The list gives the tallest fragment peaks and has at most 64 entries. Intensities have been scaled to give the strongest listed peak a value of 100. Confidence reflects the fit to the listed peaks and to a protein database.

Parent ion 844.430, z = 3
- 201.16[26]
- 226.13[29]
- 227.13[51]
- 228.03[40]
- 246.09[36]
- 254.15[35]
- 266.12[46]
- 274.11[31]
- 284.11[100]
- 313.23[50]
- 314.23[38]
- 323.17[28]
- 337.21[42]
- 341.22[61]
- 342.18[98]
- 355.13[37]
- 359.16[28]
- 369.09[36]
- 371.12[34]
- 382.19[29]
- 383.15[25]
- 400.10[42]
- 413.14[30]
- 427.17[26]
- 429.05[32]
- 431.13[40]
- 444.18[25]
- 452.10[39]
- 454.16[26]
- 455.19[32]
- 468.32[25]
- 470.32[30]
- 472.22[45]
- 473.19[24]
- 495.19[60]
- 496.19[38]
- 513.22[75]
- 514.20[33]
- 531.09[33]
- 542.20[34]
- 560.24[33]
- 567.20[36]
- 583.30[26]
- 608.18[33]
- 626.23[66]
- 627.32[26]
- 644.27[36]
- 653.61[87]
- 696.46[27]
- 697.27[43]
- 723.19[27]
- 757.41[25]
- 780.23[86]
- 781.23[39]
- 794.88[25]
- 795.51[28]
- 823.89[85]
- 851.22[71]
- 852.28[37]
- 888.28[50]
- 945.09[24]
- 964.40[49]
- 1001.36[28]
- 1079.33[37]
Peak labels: 246.09 -> a3 | 266.12 -> y2-H2O | 274.11 -> b3 | 284.11 -> y2 | 400.10 -> b5-H2O | 413.14 -> y3-H2O | 431.13 -> y3 | 531.09 -> b6 | 560.24 -> y4 | 626.23 -> b7-H2O | 627.32 -> b7-H2O iso1 | 644.27 -> b7 | 697.27 -> y12 2+ | 723.19 -> y5 | 757.41 -> b8 | 780.23 -> y6 | 781.23 -> y6 iso1 | 794.88 -> y14 2+ | 823.89 -> y15 2+ | 851.22 -> y7 | 852.28 -> y7 iso1 | 888.28 -> y16 2+ | 964.40 -> y8 | 1001.36 -> y18 2+ | 1079.33 -> y9
Rank 1: TATGSLLIEGPVSPEDLAGYEFHK - 50% / TATGSILIEGPVSPEDLAGYEFHK - 50%
The sequence fits with Ile and with Leu.
Measured neutral mass: 2530.268 Da

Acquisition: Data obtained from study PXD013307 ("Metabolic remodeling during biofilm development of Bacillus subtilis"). This sample is of Bacillus subtilis subsp. subtilis NCIB 3610 = ATCC 6051 = DSM 10 origin. Sample conditions: strain: NCIB 3610; material: pellicle biofilm cells; time: 28 h. The peptides result from digestion with trypsin. Frag. method: HCD. MS2 resolution: low (0.5 m/z tolerance).